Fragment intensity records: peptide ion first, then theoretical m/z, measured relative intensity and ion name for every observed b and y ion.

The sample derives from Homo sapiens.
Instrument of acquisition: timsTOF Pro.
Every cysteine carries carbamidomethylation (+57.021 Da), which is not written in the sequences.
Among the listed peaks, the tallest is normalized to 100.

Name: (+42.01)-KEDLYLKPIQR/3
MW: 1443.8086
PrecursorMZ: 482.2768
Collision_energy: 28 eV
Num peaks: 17
257.161 17 y(4)++
300.155 20 b(2)
303.178 13 y(2)
321.208 30 y(5)++
415.182 18 b(3)
416.262 29 y(3)
459.282 17 y(7)++
513.314 100 y(4)
515.284 12 b(8)++
528.266 16 b(4)
573.338 11 y(9)++
637.859 18 y(10)++
641.409 25 y(5)
691.330 14 b(5)
754.493 17 y(6)
804.414 10 b(6)
917.557 11 y(7)

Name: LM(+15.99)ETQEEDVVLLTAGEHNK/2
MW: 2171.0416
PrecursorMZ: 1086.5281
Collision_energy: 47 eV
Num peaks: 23
261.127 100 b(2)
261.156 53 y(2)
390.169 44 b(3)
398.215 31 y(3)
491.217 43 b(4)
527.257 28 y(4)
584.279 35 y(5)
619.276 22 b(5)
655.316 42 y(6)
748.318 40 b(6)
756.363 57 y(7)
869.448 34 y(8)
877.361 33 b(7)
982.532 47 y(9)
992.388 16 b(8)
1081.600 24 y(10)
1091.456 30 b(9)
1190.525 18 b(10)
1295.695 47 y(12)
1303.609 15 b(11)
1424.738 22 y(13)
1517.740 8 b(13)
1553.781 21 y(14)

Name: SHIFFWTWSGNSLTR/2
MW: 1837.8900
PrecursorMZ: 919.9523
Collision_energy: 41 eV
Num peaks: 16
225.098 40 b(2)
338.182 35 b(3)
389.251 26 y(3)
476.283 33 y(4)
485.251 61 b(4)
590.326 42 y(5)
632.319 65 b(5)
647.347 27 y(6)
734.379 55 y(7)
818.398 20 b(6)
919.446 31 b(7)
920.458 100 y(8)
1021.506 12 y(9)
1207.585 50 y(10)
1354.654 23 y(11)
1614.806 15 y(13)

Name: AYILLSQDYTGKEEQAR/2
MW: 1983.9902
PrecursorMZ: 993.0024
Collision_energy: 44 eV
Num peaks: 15
235.108 36 b(2)
246.156 50 y(2)
348.192 100 b(3)
374.215 24 y(3)
461.276 87 b(4)
503.257 9 y(4)
574.360 47 b(5)
632.300 9 y(5)
661.392 45 b(6)
789.451 74 b(7)
817.416 32 y(7)
918.464 9 y(8)
1081.527 20 y(9)
1196.554 39 y(10)
1411.645 11 y(12)

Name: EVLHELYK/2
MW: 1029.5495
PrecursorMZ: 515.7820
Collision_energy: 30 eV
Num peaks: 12
229.118 26 b(2)
310.176 74 y(2)
342.202 65 b(3)
423.260 31 y(3)
479.261 52 b(4)
552.303 49 y(4)
608.304 53 b(5)
689.362 33 y(5)
721.388 88 b(6)
802.446 100 y(6)
884.451 23 b(7)
901.514 21 y(7)

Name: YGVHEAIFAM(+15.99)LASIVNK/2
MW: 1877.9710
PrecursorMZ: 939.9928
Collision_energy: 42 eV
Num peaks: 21
261.156 28 y(2)
360.224 37 y(3)
457.219 81 b(4)
473.308 20 y(4)
560.340 67 y(5)
586.262 100 b(5)
631.377 72 y(6)
657.299 24 b(6)
744.461 26 y(7)
770.383 54 b(7)
891.497 23 y(8)
917.452 38 b(8)
962.534 98 y(9)
988.489 17 b(9)
1109.602 22 y(10)
1135.524 9 b(10)
1222.686 71 y(11)
1248.608 45 b(11)
1293.724 22 y(12)
1319.645 38 b(12)
1422.766 23 y(13)

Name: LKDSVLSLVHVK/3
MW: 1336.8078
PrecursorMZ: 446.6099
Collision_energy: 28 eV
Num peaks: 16
242.186 100 b(2)
246.181 59 y(2)
357.213 63 b(3)
383.240 91 y(3)
444.245 84 b(4)
447.792 61 y(8)++
478.295 26 b(9)++
482.309 71 y(4)
543.314 69 b(5)
546.824 37 b(10)++
595.393 72 y(5)
612.869 53 y(11)++
656.398 61 b(6)
682.425 98 y(6)
743.430 36 b(7)
795.509 68 y(7)

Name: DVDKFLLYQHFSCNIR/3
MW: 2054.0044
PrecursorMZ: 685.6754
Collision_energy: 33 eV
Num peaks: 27
288.203 10 y(2)
330.130 23 b(3)
402.246 25 y(3)
458.225 38 b(4)
467.222 53 y(7)++
497.766 30 b(8)++
531.251 38 y(8)++
562.277 33 y(4)
605.293 26 b(5)
612.783 20 y(9)++
630.325 22 b(10)++
649.309 100 y(5)
669.325 28 y(10)++
703.859 19 b(11)++
718.377 30 b(6)
725.867 19 y(11)++
796.377 65 y(6)
799.401 59 y(12)++
831.461 30 b(7)
863.448 13 y(13)++
884.412 25 b(14)++
920.962 31 y(14)++
933.436 30 y(7)
994.524 22 b(8)
1061.495 21 y(8)
1122.583 9 b(9)
1224.558 20 y(9)

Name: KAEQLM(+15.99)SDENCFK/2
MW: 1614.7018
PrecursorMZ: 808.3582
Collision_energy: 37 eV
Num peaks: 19
294.181 56 y(2)
329.182 49 b(3)
454.212 81 y(3)
457.241 68 b(4)
568.255 38 y(4)
570.325 100 b(5)
697.297 48 y(5)
717.360 47 b(6)
804.392 40 b(7)
812.324 24 y(6)
899.356 53 y(7)
919.419 61 b(8)
1046.392 25 y(8)
1159.476 12 y(9)
1162.505 27 b(10)
1287.534 42 y(10)
1322.535 24 b(11)
1469.604 22 b(12)
1487.614 74 y(12)

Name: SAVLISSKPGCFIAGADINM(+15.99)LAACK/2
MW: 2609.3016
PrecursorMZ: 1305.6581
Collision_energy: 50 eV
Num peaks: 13
258.145 91 b(3)
307.143 25 y(2)
371.229 26 b(4)
378.181 100 y(3)
449.218 51 y(4)
484.313 14 b(5)
562.302 26 y(5)
571.345 47 b(6)
709.337 62 y(6)
786.472 25 b(8)
936.464 25 y(8)
940.546 41 b(10)
1250.587 11 y(12)

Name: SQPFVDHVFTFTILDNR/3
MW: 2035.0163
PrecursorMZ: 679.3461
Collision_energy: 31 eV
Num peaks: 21
216.098 66 b(2)
289.162 59 y(2)
404.189 43 y(3)
406.190 49 b(7)++
460.219 76 b(4)
517.273 75 y(4)
559.287 41 b(5)
613.332 67 y(10)++
630.357 66 y(5)
681.862 16 y(11)++
731.405 67 y(6)
739.375 48 y(12)++
788.910 61 y(13)++
862.444 37 y(14)++
878.473 21 y(7)
910.442 52 b(8)
910.970 100 y(15)++
979.521 45 y(8)
1126.589 30 y(9)
1225.658 26 y(10)
1406.674 45 b(12)

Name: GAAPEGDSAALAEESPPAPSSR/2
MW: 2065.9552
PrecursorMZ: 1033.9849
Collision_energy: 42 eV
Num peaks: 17
446.236 65 y(4)
517.273 62 y(5)
598.247 46 b(7)
614.326 36 y(6)
685.279 58 b(8)
711.378 100 y(7)
756.316 52 b(9)
798.410 36 y(8)
827.353 75 b(10)
927.453 97 y(9)
940.437 37 b(11)
1011.474 49 b(12)
1056.496 18 y(10)
1127.533 20 y(11)
1240.617 50 y(12)
1311.654 11 y(13)
1356.591 25 b(15)

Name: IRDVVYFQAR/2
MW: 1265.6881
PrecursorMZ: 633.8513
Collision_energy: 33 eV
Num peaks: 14
270.192 48 b(2)
374.215 26 y(3)
385.219 31 b(3)
484.288 32 b(4)
521.283 35 y(4)
583.356 61 b(5)
684.346 100 y(5)
746.420 44 b(6)
783.415 46 y(6)
882.483 58 y(7)
893.488 37 b(7)
997.510 40 y(8)
1021.547 13 b(8)
1092.584 22 b(9)